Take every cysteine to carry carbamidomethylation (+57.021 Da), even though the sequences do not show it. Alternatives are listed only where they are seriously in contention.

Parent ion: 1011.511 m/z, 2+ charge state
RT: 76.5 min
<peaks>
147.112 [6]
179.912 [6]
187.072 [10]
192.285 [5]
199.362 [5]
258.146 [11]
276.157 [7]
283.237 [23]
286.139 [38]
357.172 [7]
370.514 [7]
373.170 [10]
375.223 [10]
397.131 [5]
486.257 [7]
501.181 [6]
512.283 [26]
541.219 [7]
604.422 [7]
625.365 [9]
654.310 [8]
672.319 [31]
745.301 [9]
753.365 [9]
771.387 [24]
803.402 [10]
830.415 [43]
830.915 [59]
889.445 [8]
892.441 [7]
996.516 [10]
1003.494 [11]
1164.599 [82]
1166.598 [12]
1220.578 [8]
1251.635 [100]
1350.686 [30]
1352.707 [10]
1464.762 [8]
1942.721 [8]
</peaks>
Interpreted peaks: y1 = 147.11, y2 = 276.16, y3 = 375.22, y4 = 512.28, y5 = 625.37, y8 = 996.52, y10 = 1164.60, y11 = 1251.64, y12 = 1350.69, b2 = 187.07, b3 = 286.14, b4 = 357.17, b7 = 672.32, b8 = 771.39, b6-H2O = 541.22, b7-H2O = 654.31, a3 = 258.15, int VASD = 373.17
Best candidate: GEVASDLVSPANQELHVEK
ID confidence: 99%
Alternatives: none found
PTMs: none
Chemical formula: C86H140N24O32
Taxon: Homo sapiens
Neutral mass: 2021.007 Da
Residues the ladder does not order: G1-E2, S5-L7, P10-A11, N12-E14

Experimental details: The sample was prepared from Homo sapiens. Experimental condition: method: Q Exactive, LC-MS/MS. The digesting enzyme was trypsin. The fragmentation method was HCD.